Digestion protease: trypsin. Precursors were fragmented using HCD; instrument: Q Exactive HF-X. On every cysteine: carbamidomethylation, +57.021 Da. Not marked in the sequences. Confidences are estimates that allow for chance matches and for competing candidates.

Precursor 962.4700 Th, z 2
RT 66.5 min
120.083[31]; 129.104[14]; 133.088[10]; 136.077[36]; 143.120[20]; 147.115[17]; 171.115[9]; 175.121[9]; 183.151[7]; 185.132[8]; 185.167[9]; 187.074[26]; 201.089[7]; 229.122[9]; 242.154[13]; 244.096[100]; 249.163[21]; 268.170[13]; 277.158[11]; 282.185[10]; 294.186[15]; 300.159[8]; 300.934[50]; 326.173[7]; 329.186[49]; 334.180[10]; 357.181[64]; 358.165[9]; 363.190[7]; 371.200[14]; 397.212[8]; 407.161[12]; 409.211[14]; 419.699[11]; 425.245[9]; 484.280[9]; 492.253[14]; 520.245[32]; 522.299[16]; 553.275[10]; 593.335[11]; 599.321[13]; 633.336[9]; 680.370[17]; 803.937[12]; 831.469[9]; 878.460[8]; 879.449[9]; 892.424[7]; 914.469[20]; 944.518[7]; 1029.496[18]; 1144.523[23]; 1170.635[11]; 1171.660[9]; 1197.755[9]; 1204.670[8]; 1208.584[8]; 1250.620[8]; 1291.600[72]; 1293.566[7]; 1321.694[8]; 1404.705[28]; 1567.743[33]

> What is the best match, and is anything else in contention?
#1 DAGIYIFDDSFSALDFK (very strong, 99%)

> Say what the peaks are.
147.115 -> y1+, 294.186 -> y2+, 409.211 -> y3+, 522.299 -> y4+, 593.335 -> y5+, 680.370 -> y6+, 914.469 -> y8+, 1029.496 -> y9+, 1144.523 -> y10+, 1291.600 -> y11+, 1404.705 -> y12+, 1567.743 -> y13+, 187.074 -> b2+, 244.096 -> b3+, 357.181 -> b4+, 520.245 -> b5+, 633.336 -> b6+, 129.104 -> y1-H2O+, 277.158 -> y2-NH3+, 329.186 -> a4+, 492.253 -> a5+, 143.120 -> GI-CO internal, 171.115 -> GI internal, 185.132 -> AL internal, 229.122 -> LD internal, 242.154 -> AGI internal, 300.159 -> ALD internal, 334.180 -> GIY internal, 120.083 -> imm F, 136.077 -> imm Y